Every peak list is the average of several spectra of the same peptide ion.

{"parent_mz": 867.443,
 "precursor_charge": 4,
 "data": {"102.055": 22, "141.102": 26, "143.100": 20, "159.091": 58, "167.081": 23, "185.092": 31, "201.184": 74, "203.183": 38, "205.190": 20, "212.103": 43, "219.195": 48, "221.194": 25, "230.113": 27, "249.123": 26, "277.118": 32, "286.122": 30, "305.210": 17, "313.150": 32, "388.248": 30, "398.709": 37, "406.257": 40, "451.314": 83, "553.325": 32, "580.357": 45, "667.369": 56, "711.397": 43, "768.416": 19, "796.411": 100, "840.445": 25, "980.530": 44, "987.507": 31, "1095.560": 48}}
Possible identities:
1. [iTRAQ8plex]-TFNEALDTTQTVIWNGPMGVFEMEK[iTRAQ8plex] (prob. 90%)
Modifications: an iTRAQ 8-plex tag on the N-terminus and an iTRAQ 8-plex tag on K25; Calculated monoisotopic mass: 3465.7410 Da; Share of listed intensity explained: 67%; Cleavages seen: 11 of 24; Protein: Phosphoglycerate kinase 1, chloroplastic (PGK1, Q9LD57); Position in protein: 382-406
What each peak is: y1 = 451.31, y2 = 580.36, y3 = 711.40, y4 = 840.45, y5 = 987.51, b1 = 406.26, b2 = 553.33, b3 = 667.37, b4 = 796.41, b6 = 980.53, b7 = 1095.56, a4 = 768.42, TQ-H2O internal = 212.10, TQ internal = 230.11, FE-CO internal = 249.12, FE internal = 277.12, GPM internal = 286.12, Imm-E = 102.06, Imm-W = 159.09, cleaved tag = 305.21

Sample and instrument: Sample origin: Arabidopsis thaliana. The fragments were produced by HCD.